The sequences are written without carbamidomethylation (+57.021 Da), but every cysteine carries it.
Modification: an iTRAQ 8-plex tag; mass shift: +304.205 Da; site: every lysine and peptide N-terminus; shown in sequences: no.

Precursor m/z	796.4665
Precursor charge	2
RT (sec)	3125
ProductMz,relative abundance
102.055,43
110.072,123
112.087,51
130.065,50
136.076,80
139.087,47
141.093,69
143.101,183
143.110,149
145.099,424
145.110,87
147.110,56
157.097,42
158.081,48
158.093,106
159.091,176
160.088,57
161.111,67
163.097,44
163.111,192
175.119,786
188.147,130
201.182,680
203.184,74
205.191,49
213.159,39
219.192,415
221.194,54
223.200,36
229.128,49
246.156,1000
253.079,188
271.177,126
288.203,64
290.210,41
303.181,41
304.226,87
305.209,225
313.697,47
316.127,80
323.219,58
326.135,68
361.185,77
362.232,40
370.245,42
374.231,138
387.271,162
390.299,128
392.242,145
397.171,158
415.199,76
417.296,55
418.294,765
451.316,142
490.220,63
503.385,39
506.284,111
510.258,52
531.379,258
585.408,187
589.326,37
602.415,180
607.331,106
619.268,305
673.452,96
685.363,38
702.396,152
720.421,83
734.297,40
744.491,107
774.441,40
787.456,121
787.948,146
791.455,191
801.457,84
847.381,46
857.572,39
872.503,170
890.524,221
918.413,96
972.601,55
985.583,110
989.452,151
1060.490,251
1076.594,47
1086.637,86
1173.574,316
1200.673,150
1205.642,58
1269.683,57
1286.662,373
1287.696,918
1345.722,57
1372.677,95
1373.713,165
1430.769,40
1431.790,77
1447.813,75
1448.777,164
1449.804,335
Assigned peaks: 102.055 is imm. E, 112.087 is imm. R-NH3, 158.093 is y1-NH3, 159.091 is imm. W, 175.119 is y1, 271.177 is y2-NH3, 288.203 is y2, 370.245 is y3-NH3, 387.271 is y3, 392.242 is b1, 415.199 is int(VWE), 506.284 is b2, 589.326 is b3-H2O, 607.331 is b3, 685.363 is y5-NH3, 702.396 is y5, 720.421 is b4, 774.441 is b5-NH3, 787.456 is p-H2O++, 787.948 is p-NH3++, 791.455 is b5, 801.457 is y6, 872.503 is y7, 890.524 is b6, 985.583 is y8, 1076.594 is b7, 1086.637 is y9, 1200.673 is y10, 1205.642 is b8, 1287.696 is b9-NH3
Candidates:
- SNTLAVWEVIR (confidence 0.90)
PTMs: only the fixed ones
Formula: C65[13C]7H118N19[15N]O20
Intensity explained: 31%
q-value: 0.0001
Protein's organism: Penaeus vannamei
Measured neutral mass: 1590.918 Da
Order not shown by the fragments: none

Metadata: Sampled organism(s): Penaeus vannamei. Digestion of the proteins employed trypsin. MS instrument: Q Exactive HF.